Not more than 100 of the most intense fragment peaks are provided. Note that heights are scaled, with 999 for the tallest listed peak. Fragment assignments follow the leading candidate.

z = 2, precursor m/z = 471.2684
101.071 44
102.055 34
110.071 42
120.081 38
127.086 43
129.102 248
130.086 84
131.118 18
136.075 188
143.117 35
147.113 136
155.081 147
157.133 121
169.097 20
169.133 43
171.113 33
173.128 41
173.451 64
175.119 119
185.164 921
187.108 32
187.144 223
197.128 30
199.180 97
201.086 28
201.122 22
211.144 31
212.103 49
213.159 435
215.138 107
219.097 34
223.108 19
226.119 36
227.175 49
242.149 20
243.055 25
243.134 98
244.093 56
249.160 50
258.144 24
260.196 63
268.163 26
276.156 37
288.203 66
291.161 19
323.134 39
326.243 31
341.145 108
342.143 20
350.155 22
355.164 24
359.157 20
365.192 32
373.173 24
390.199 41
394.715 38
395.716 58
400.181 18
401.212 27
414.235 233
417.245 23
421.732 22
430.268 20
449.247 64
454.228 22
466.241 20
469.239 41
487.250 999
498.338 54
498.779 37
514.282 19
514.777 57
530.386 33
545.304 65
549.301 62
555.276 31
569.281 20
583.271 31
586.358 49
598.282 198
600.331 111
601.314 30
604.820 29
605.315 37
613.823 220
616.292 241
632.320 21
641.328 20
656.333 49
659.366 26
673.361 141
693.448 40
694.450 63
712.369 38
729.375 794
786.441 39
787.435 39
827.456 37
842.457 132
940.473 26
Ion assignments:
y4 487.250
a2 185.164
y6 729.375
b2 213.159
y1-H2O 129.102
y5 616.292
y5-H2O 598.282
y1 147.113
y7 842.457
int EPN 341.145
int IE-CO 215.138
int IE 243.134
int LI-CO 199.180
y1-NH3 130.086
int NE 244.093
int PN 212.103
int LI 227.175
y4-H2O 469.239
y3 390.199
int EPN-H2O 323.134
y2 276.156
Imm-E 102.055
y6(2+) 365.192
b3 326.243
y2-H2O 258.144
y3-NH3 373.173
int IEPN 454.228
y7(2+) 421.732
Hits:
1) VLIEPNEK (99%)
Molecular formula: C42H72N10O14 | Calculated mass: 940.5229 Da | Intensity explained: 58% | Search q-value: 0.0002 | Species: Enterocloster hominis | Precursor neutral mass: 940.522 Da

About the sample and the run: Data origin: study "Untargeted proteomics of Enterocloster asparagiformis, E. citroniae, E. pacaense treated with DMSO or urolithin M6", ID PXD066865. The enzyme used for digestion was trypsin. Instrument of acquisition: Orbitrap Fusion.